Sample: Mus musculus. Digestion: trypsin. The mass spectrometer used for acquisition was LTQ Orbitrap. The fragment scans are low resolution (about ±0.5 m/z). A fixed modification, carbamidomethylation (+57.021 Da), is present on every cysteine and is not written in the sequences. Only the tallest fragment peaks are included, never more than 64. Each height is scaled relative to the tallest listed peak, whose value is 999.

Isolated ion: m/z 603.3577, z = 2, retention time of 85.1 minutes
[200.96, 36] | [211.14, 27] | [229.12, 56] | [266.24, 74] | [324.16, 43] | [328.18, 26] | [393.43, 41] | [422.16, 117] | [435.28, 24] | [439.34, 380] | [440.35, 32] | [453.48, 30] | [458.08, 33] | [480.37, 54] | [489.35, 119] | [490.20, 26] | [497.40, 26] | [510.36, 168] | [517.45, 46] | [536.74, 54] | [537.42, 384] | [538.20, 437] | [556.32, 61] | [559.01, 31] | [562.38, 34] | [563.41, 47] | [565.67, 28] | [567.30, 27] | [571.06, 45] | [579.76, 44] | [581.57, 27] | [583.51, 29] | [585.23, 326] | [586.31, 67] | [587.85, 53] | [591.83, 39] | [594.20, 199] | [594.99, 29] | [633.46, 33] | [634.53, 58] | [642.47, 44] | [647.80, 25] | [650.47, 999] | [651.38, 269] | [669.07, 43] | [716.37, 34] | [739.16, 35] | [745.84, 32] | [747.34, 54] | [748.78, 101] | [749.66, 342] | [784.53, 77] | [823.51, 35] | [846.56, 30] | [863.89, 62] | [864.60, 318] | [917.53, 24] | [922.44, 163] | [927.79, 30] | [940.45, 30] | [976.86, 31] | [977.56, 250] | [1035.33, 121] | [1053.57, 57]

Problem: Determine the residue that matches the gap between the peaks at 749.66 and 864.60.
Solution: Observed 114.94, residue mass 115.03, matched to aspartate (D).

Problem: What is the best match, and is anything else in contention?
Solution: EVLDVLDGVLK(+6)
Probability: 0.99
Lower-ranked matches: n/a

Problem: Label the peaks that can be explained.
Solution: 211.14: b2-18 | 229.12: b2 | 266.24: y2 | 324.16: b3-18 | 422.16: y4 | 439.34: b4-18 | 440.35: b4-18 isotope | 489.35: y9^2+ | 537.42: y5 | 556.32: b5 | 594.20: parent-18^2+ | 633.46: y6-17 | 650.47: y6 | 749.66: y7 | 784.53: b7 | 823.51: b8-18 | 846.56: y8-18 | 864.60: y8 | 922.44: b9-18 | 940.45: b9 | 977.56: y9 | 1053.57: b10

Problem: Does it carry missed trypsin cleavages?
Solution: No missed cleavages.